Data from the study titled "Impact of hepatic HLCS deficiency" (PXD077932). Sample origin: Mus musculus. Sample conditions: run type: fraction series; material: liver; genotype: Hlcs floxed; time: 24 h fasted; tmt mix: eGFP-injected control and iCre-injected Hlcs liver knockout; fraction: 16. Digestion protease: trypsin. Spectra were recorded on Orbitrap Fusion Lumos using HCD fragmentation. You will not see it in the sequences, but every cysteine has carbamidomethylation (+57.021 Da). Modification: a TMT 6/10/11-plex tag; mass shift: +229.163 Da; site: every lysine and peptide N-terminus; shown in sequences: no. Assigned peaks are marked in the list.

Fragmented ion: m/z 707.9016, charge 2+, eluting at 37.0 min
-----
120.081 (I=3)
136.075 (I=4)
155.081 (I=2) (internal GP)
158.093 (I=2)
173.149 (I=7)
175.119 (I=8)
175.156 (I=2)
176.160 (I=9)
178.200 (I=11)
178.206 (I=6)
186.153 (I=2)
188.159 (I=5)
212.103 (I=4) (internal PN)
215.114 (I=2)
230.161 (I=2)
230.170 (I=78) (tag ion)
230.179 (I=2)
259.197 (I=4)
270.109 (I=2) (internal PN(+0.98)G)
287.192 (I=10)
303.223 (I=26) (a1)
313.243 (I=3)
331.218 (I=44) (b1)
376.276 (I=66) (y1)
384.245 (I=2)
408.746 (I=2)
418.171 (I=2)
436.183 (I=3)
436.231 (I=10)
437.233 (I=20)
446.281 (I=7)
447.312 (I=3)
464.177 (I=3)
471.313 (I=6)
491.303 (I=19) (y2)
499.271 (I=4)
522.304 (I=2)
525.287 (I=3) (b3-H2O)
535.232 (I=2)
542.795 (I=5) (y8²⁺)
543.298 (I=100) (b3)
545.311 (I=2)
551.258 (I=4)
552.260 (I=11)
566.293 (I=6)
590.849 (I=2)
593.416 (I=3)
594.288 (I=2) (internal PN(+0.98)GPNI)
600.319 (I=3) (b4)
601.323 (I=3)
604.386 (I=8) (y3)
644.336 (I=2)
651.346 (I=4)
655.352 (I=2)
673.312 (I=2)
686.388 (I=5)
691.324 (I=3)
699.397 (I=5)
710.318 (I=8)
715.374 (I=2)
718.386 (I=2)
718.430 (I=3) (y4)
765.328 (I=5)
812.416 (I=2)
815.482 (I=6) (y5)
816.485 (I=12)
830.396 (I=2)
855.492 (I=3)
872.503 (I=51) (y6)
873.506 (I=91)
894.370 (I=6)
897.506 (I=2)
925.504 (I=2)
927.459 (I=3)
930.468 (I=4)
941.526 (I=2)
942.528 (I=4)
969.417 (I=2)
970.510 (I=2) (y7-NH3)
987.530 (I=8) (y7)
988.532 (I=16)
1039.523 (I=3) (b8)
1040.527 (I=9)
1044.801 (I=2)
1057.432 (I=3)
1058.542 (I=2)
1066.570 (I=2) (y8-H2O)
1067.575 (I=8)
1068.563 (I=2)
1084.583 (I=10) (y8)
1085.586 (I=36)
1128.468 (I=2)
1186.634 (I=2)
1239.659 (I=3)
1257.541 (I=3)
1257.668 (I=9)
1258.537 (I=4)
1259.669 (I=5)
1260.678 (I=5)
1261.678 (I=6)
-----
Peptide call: TPN(+0.98)GPNIDK
Certainty: very strong
Chemical formula: C56[13C]8H105N13[15N]2O20
Calculated monoisotopic mass: 1413.7869 Da
Explained intensity: 49%
Bond coverage: 8 of 8
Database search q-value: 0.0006
Protein match: Heat shock protein 105 kDa (Hsph1, Q61699)
Protein positions: 816-824
Precursor neutral mass: 1413.789 Da
Stretches of unproven order: none